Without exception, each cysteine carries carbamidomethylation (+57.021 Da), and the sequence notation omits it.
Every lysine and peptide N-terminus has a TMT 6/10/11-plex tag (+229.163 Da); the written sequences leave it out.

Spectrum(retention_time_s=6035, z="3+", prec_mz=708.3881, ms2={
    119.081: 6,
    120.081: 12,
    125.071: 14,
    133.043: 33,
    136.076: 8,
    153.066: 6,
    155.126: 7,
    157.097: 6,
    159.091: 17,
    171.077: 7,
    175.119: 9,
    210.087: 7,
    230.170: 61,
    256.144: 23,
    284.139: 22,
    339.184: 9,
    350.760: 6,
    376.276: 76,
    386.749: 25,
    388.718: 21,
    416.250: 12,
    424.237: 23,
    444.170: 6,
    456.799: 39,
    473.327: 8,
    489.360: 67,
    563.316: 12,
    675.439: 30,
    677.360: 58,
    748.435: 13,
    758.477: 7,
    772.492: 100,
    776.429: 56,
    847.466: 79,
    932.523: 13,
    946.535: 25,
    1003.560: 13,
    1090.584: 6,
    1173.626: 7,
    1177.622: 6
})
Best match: WFNVAVGSTCPWLK, 99%
PTMs: only the fixed ones | Monoisotopic mass: 2122.1439 Da | Precursor mass error: -0.7 ppm | Intensity explained: 82% | Bond coverage: 13 of 13 | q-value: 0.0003 | Neutral mass: 2122.142 Da | Order not shown by the fragments: none
Assignments: 376.276: y1 | 489.360: y2 | 675.439: y3 | 772.492: y4 | 386.749: y4^2 | 932.523: y5 | 1177.622: y8 | 416.250: b1 | 563.316: b2 | 677.360: b3 | 776.429: b4 | 847.466: b5 | 946.535: b6 | 1003.560: b7 | 1090.584: b8 | 1173.626: b9-H2O | 748.435: a4 | 157.097: int(VG) | 256.144: int(PW-CO) | 284.139: int(PW) | 444.170: int(CPW) | 120.081: immonium F | 133.043: immonium C(cam) | 159.091: immonium W | 230.170: intact tag

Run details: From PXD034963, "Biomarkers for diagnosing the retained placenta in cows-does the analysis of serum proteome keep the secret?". Organism(s): Bos taurus. Sample conditions: material: serum; time: 12-24 h after calving; mixed groups: retained placenta and physiologic puerperium samples plus pooled internal standard. Digestion protease: trypsin. The mass spectrometer used for acquisition was Q Exactive.